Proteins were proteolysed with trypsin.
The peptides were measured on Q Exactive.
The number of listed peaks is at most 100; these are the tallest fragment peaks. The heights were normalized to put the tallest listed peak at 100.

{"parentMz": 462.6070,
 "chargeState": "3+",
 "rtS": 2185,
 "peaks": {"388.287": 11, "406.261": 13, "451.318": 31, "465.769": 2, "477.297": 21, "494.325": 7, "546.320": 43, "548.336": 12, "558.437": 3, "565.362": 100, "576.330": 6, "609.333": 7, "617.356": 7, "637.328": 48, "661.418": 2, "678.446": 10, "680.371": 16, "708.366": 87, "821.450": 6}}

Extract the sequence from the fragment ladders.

For precursor m/z 462.6070 and charge 3+: neutral mass 1384.799 Da.

y series, C-terminal end first, starting from the mass of water plus a proton (19.018):
y1 451.318: +432.300 = K(+304.21)
y2 565.362: +114.044 = N
y3 678.446: +113.084 = L/I
The last y ion falls 707.36 short of MH+, which corresponds to a stretch of undetermined residues

b ladder (N-terminus first), start = proton (1.007):
b1 406.261: +405.254 = T with the terminal +304.21
b2 477.297: +71.036 = A
b3 637.328: +160.031 = C(+57.02)
b4 708.366: +71.038 = A
b5 821.450: +113.084 = L/I
From the last b ion up to MH+ less water: 546.35 = a gap (could be K(+304.21) + N, in either order)

With a calculated mass of 1384.799 Da, (tmtpro)-TAC(cam)AINK(tmtpro) is the matched peptide. Caveat: nothing in these steps tells L from I.

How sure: 0.99
Assigned peaks:
y2	565.362
b4	708.366
b3	637.328
y1	451.318
b2	477.297
a4	680.371
b1	406.261
y2-17	548.336
y3	678.446
a3	609.333
b5	821.450
y3-17	661.418